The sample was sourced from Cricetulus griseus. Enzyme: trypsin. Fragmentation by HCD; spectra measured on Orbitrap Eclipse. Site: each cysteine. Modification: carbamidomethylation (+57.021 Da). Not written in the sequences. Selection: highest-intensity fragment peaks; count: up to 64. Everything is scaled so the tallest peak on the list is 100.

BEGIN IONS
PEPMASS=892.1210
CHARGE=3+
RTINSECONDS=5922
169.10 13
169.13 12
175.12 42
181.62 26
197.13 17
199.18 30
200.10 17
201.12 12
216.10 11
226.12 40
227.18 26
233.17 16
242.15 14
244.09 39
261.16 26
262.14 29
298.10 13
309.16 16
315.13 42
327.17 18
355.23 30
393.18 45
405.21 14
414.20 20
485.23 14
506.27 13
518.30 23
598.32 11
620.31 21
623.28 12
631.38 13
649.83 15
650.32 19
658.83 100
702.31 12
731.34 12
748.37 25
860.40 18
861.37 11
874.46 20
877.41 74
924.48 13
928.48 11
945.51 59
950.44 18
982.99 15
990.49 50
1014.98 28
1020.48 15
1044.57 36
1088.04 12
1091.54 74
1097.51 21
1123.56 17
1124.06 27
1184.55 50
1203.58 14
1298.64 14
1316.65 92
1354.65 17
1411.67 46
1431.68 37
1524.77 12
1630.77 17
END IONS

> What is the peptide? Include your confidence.
LLQYLDQAVAQDPQTLEQNIMDK, probability 0.99

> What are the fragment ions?
262.14 y2 +DK; 393.18 y3 +M; 506.27 y4 +I; 620.31 y5 +N; 748.37 y6 +Q; 877.41 y7 +E; 990.49 y8 +L; 1091.54 y9 +T; 1316.65 y11 +PQ; 658.83 y11++; 1431.68 y12 +D; 1630.77 y14 +AQ; 227.18 b2 +LL; 355.23 b3 +Q; 518.30 b4 +Y; 631.38 b5 +L; 874.46 b7 +DQ; 945.51 b8 +A; 1044.57 b9 +V; 731.34 y6-NH3; 1298.64 y11-H2O; 649.83 y11-H2O++; 928.48 b8-NH3; 199.18 a2; 200.10 int. QA; 216.10 int. DQ-CO; 226.12 int. PQ; 242.15 int. LQ; 244.09 int. DQ; 309.16 int. PQT-H2O; 315.13 int. DQA; 327.17 int. PQT; 405.21 int. LQY; 414.20 int. DQAV; 485.23 int. LEQN; 650.32 y11-H2O++ 13C

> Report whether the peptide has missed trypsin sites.
None.

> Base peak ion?
m/z 658.83 corresponds to y11++, i.e. the last 11 residues (PQTLEQNIMDK), charge 2+.